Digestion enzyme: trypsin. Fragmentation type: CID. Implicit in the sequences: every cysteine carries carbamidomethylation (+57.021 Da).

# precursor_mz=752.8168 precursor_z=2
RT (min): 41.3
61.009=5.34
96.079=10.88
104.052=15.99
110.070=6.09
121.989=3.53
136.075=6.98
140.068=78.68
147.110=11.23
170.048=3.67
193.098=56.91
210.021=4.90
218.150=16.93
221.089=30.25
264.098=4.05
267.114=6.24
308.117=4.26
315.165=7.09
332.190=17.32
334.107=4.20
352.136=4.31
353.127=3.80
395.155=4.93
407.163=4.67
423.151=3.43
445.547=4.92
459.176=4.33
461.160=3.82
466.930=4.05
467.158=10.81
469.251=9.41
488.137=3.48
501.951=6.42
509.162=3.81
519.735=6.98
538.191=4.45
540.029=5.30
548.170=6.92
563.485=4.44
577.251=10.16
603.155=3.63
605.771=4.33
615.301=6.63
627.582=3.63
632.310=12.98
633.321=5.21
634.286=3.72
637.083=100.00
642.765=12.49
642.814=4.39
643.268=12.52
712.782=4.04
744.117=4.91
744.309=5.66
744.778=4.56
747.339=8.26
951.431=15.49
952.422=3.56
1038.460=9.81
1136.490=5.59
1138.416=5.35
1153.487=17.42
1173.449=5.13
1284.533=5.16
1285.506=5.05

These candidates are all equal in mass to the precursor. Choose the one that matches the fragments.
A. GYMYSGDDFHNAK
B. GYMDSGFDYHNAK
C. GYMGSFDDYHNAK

Answer B: GYMDSGFDYHNAK. The matched b and y ions number 11 for A, 17 for B and 13 for C.

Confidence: highly likely, 90%
Fragment ions: 104.05 imm M | 110.07 imm H | 136.08 imm Y | 147.11 y1 | 193.10 a2 | 218.15 y2 | 221.09 b2 | 315.17 y3-NH3 | 332.19 y3 | 334.11 int MDS | 352.14 b3 | 467.16 b4 | 469.25 y4 | 519.74 y9²⁺ | 577.25 y10²⁺ | 632.31 y5 | 642.77 y11²⁺ | 643.27 y11²⁺ M+1 | 744.31 precursor-NH3²⁺ | 747.34 y6 | 951.43 y8 | 1038.46 y9 | 1153.49 y10 | 1173.45 b10 | 1284.53 y11